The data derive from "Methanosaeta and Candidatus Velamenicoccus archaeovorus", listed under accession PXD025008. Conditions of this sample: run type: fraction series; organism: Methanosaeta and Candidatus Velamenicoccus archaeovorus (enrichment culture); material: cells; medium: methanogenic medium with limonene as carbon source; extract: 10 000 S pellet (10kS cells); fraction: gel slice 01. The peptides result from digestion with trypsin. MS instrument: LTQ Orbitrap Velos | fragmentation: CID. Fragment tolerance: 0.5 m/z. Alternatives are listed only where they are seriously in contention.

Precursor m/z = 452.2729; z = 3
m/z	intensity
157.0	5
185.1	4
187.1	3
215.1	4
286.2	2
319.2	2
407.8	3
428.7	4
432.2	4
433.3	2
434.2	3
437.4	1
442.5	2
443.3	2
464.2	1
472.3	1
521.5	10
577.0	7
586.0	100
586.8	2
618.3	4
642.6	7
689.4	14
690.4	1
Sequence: ALENIDRLAIVK
Confidence: highly likely
Not ruled out: n/a
PTMs: none
Molecular formula: C60H107N17O18
Calculated mass: 1353.7980 Da
Precursor error: -0.8 ppm
Cleavages seen: 4 of 11
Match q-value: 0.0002
Measured neutral mass: 1353.797 Da
Residues whose order the peaks leave open: N4-I5, D6-K12
Peak assignments:
- a2, 157.0
- b2, 185.1
- y7^2+, 407.8
- y11^3+, 428.7
- y9^2+, 521.5
- y10-H2O^2+, 577.0
- y10^2+, 586.0
- y11^2+, 642.6